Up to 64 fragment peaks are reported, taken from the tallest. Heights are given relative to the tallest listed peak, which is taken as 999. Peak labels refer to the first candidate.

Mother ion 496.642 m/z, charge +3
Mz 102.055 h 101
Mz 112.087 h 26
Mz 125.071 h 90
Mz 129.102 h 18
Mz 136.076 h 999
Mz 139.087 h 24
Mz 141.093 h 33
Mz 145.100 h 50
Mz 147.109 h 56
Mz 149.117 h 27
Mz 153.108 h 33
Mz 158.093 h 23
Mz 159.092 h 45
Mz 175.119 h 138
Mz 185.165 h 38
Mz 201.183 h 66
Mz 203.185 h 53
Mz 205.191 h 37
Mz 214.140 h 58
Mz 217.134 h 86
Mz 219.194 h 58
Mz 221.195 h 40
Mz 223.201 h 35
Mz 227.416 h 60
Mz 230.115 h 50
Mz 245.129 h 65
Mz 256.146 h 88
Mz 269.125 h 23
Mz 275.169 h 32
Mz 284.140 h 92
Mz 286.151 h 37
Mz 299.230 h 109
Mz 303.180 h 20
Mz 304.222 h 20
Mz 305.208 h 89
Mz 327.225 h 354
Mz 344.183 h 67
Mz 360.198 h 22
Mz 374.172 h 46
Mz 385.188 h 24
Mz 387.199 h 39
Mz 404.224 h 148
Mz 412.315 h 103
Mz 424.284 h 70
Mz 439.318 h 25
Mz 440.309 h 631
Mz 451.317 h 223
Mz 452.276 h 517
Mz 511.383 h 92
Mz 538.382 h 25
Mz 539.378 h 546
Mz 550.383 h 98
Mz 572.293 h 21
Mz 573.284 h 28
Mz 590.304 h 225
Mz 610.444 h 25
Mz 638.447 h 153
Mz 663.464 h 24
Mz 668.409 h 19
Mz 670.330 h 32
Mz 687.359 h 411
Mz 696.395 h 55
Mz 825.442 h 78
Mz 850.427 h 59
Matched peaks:
- 452.276: b1
- 451.317: y1
- 102.055: imm(E)
- 550.383: y2
- 305.208: whole tag
- 825.442: b4
- 424.284: a1
- 696.395: b3
- 663.464: y3
- 668.409: a3
Putative IDs:
1. [iTRAQ8plex]-FPFEIVK[iTRAQ8plex], 45%
2. [iTRAQ8plex]-FPFELVK[iTRAQ8plex], 45%
Mass alone cannot separate the I and L versions.

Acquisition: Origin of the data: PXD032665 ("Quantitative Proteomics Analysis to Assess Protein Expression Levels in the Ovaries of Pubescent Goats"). Taxonomy: Capra hircus. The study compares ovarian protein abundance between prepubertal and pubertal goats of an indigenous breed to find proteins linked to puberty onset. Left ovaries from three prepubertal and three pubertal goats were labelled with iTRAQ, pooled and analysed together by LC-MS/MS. Experimental condition: strain: Anhui white goat; material: ovary; itraq mix: prepubertal and pubertal ovaries. enzyme=trypsin. Spectra were acquired on Q Exactive HF.